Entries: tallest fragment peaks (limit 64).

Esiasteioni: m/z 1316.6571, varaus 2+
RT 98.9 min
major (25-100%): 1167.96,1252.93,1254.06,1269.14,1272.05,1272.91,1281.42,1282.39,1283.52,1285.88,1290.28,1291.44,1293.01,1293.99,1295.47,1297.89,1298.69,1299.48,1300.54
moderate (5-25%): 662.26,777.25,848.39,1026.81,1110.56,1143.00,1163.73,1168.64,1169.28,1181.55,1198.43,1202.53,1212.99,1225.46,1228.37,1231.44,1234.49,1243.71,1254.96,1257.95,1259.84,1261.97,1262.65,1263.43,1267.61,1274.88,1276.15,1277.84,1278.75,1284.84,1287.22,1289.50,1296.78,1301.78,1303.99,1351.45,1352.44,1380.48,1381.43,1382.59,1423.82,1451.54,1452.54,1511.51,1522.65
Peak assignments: 662.26 -> y5; 777.25 -> y6 +D; 848.39 -> y7 +A; 1281.42 -> y10 +C[+57.0215]SW; 1380.48 -> y11 +V; 1451.54 -> y12 +A; 1522.65 -> y13 +A; 1167.96 -> y21^2; 1110.56 -> b11; 1181.55 -> b12 +A; 1351.45 -> b14 +AV; 1511.51 -> b15 +C[+57.0215]; 1234.49 -> b13-H2O; 1282.39 -> y10+i; 1352.44 -> b14+i; 1452.54 -> y12+i
Peptide: ALLPESAEGELAAVC[+57.0215]SWADLFQVR
Confidence in the match: 90%
PTMs: carbamidomethylation on C15 | Formula: C117H182N30O37S | Calculated monoisotopic mass: 2631.3003 Da | Error: -0.2 ppm | Share of listed intensity explained: 26% | Precursor neutral mass: 2631.300 Da | Order not shown by the fragments: A1-L3, P4-L11, S16-W17, L20-R24

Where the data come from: Protease for the digest: trypsin. The peptide ions were fragmented by CID. Fragment masses are of low resolution, good to about 0.5 m/z.